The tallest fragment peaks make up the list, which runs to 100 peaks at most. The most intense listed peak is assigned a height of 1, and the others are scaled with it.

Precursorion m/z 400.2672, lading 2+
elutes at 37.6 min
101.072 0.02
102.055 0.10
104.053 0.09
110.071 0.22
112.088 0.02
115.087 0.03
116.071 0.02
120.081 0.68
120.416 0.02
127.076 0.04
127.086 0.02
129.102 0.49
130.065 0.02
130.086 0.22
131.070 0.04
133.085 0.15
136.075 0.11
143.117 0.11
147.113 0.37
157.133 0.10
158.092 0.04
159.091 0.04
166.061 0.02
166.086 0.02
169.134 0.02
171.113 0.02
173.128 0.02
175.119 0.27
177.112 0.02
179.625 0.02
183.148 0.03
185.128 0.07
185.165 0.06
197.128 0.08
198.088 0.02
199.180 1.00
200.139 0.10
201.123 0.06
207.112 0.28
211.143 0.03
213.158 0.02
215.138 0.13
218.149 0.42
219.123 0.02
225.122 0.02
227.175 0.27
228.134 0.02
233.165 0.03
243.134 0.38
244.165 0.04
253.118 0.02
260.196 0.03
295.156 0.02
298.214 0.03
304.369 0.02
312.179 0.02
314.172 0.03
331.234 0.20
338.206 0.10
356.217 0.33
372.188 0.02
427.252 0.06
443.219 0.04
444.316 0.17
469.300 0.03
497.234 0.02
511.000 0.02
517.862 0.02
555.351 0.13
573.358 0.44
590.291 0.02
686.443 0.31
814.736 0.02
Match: LLEIAIK 0.50; or LLELALK 0.50
Annotation (top candidate): a2 at 199.180 | y1-H2O at 129.102 | y5 at 573.358 | internal LE at 243.134 | y1 at 147.113 | b3 at 356.217 | y6 at 686.443 | b2 at 227.175 | y1-NH3 at 130.086 | y3 at 331.234 | y4 at 444.316 | internal LE-CO at 215.138 | y5-H2O at 555.351 | b3-H2O at 338.206 | immonium E at 102.055 | internal IA-CO at 157.133 | internal IA at 185.128 | internal LEIA at 427.252 | internal EIA at 314.172 | y2 at 260.196 | b4 at 469.300 | internal IAI at 298.214 | internal LE-H2O at 225.122

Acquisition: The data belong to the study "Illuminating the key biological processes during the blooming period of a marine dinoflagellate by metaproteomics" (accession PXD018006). Organism(s): Prorocentrum donghaiense. Sample conditions: material: cells (field phytoplankton); setting: coastal sea, dinoflagellate bloom area; extract: tryptic peptides, high-pH reversed-phase fraction. The proteins underwent trypsin digestion. Instrument: Q Exactive HF (fragmentation by HCD).